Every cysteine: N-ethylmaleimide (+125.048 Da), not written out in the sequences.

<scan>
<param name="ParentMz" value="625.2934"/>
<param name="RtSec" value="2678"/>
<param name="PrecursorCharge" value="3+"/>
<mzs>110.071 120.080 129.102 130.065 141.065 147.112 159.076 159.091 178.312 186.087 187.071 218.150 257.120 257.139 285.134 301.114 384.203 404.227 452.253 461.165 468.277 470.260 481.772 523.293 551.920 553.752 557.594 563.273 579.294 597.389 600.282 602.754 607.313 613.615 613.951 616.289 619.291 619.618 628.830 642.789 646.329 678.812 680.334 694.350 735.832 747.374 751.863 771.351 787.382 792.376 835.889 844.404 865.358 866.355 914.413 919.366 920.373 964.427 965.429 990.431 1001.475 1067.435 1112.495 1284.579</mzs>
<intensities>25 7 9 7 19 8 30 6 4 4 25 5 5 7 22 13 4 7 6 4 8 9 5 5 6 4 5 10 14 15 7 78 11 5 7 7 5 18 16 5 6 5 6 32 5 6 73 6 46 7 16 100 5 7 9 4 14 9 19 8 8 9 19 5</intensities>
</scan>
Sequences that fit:
1. GENADMVRPSHFEWAK (almost certain)
Matched intensity: 59%
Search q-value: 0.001
Observed mass: 1872.858 Da
Cleavage: one end was not made by the enzyme
Annotation: 844.404 y14++, 751.863 y12++, 787.382 y13++, 694.350 y11++, 159.076 a2, 110.071 imm. H, 187.071 b2, 285.134 int HF, 619.618 parent-NH3+++, 835.889 y14-NH3++, 628.830 y10++, 579.294 y9++, 301.114 b3, 563.273 y14+++, 129.102 y1-H2O, 147.112 y1, 1001.475 y8, 120.080 imm. F, 257.139 int HF-CO, 404.227 y3, 159.091 imm. W, 680.334 y5, 735.832 b13++, 619.291 parent-H2O+++, 218.150 y2, 186.087 int NA

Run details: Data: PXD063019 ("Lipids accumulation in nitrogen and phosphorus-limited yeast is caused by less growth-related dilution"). Species listed for the study: Yarrowia lipolytica and Rhodotorula toruloides. Protease used: trypsin. Fragmentation = HCD.